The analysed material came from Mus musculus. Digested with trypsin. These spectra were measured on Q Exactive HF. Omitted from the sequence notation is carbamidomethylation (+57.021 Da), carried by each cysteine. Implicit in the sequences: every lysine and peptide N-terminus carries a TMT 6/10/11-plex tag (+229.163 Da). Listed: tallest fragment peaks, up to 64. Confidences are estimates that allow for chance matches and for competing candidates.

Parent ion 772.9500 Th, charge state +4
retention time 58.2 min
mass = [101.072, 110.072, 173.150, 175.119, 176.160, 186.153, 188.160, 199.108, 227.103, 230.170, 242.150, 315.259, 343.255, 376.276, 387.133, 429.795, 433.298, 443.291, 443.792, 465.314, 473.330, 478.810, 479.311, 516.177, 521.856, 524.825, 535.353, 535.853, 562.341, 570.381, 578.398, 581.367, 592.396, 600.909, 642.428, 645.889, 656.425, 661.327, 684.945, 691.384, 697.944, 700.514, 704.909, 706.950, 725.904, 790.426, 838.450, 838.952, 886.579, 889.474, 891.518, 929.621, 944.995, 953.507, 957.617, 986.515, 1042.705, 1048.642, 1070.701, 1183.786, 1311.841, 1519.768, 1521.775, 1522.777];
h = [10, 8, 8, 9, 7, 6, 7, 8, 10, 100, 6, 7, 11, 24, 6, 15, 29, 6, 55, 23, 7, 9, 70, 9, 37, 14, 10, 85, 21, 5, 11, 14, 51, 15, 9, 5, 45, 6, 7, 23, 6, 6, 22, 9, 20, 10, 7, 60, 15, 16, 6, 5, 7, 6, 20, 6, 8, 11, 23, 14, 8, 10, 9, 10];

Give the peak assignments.
101.072,Q immonium
199.108,TP internal
227.103,PE internal
230.170,intact tag
242.150,LQ internal
315.259,a1
343.255,b1
376.276,y1
387.133,PEC internal
433.298,y2
443.792,b4 2+
479.311,b5 2+
516.177,PECE internal
524.825,y5 2+
535.853,b6 2+
562.341,y3
581.367,y6 2+
592.396,b7 2+
645.889,y7 2+
656.425,b8 2+
691.384,y4
697.944,b9-H2O 2+
700.514,b2
706.950,b9 2+
725.904,y8 2+
790.426,y9 2+
838.952,y10 2+
886.579,b4
889.474,y11 2+
929.621,a5
944.995,y12-NH3 2+
953.507,y12 2+
957.617,b5
986.515,PECEIK internal
1042.705,a6
1048.642,y5
1070.701,b6
1183.786,b7
1311.841,b8

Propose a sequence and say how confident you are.
#1 LKGEALLQTPECEIKEEGK (confidence 99%)

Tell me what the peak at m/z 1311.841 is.
At m/z 1311.841: b8, corresponding to the first 8 residues (LKGEALLQ), charge 1+.

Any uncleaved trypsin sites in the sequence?
Yes; the enzyme missed 2, after K2 and K15.